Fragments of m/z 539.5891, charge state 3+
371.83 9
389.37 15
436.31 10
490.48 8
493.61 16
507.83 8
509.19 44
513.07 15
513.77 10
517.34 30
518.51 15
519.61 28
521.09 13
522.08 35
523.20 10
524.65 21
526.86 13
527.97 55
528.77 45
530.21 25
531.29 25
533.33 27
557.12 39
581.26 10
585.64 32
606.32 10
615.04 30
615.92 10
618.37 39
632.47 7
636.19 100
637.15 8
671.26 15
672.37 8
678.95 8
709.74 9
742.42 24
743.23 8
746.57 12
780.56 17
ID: KQVEADAENNEVDR, 99%
Mods: none; Calculated mass: 1615.7438 Da; Precursor mass error: +1.0 ppm; Matched intensity: 18%; Stretches of unproven order: K1-A5, D6-A7, N10-E11, V12-R14
Peak annotations:
371.83 9 b7²⁺
389.37 15 y3
436.31 10 b8²⁺
490.48 8 n/a
493.61 16 b9²⁺
507.83 8 n/a
509.19 44 n/a
513.07 15 n/a
513.77 10 n/a
517.34 30 n/a
518.51 15 n/a
519.61 28 n/a
521.09 13 n/a
522.08 35 n/a
523.20 10 n/a
524.65 21 n/a
526.86 13 n/a
527.97 55 n/a
528.77 45 n/a
530.21 25 n/a
531.29 25 y9²⁺
533.33 27 n/a
557.12 39 n/a
581.26 10 n/a
585.64 32 n/a
606.32 10 n/a
615.04 30 b11²⁺
615.92 10 n/a
618.37 39 n/a
632.47 7 y5
636.19 100 n/a
637.15 8 n/a
671.26 15 n/a
672.37 8 n/a
678.95 8 n/a
709.74 9 n/a
742.42 24 b7
743.23 8 b7 isotope
746.57 12 y6
780.56 17 n/a

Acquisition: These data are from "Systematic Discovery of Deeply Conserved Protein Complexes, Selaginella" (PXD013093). This one is from Selaginella moellendorffii. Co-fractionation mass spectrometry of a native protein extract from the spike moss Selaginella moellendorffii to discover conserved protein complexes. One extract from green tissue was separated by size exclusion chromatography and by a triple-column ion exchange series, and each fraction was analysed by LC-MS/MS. Enzymatic digestion was performed using trypsin. The instrument in this experiment was Orbitrap Fusion Lumos. Fragment m/z values are accurate only to about 0.5.